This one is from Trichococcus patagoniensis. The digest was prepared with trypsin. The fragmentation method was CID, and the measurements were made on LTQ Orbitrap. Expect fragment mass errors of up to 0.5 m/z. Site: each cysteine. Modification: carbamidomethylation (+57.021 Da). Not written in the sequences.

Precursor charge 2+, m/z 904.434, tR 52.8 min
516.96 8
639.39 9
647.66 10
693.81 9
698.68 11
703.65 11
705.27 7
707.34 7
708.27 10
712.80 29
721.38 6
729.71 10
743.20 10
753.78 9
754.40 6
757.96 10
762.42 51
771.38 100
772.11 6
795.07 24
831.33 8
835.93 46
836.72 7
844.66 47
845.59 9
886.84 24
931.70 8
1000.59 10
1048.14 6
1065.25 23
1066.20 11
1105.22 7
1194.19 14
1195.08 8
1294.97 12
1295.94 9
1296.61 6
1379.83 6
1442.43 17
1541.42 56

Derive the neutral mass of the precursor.
Computed: 1806.853 Da. Method: (m/z − 1.00728) × 2.

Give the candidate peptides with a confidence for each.
TNGEDGVAHAIETFVFT
Estimated confidence: 99%

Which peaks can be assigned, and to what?
y6 (743.20), y13++ (703.65), b5 (516.96), b11 (1065.25), b12 (1194.19), b14 (1442.43), b15 (1541.42), b15++ (771.38), b11-NH3 (1048.14), b16-H2O++ (835.93), b16++ or y16-H2O++ (844.66), b11 isotope (1066.20), b12 isotope (1195.08)

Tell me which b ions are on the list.
b5, b11, b12, b14 and b15.

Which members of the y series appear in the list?
y6 and y13.

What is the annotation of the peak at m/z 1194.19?
The annotation at m/z 1194.19 is b12, which stands for the first 12 residues (TNGEDGVAHAIE), charge 1+.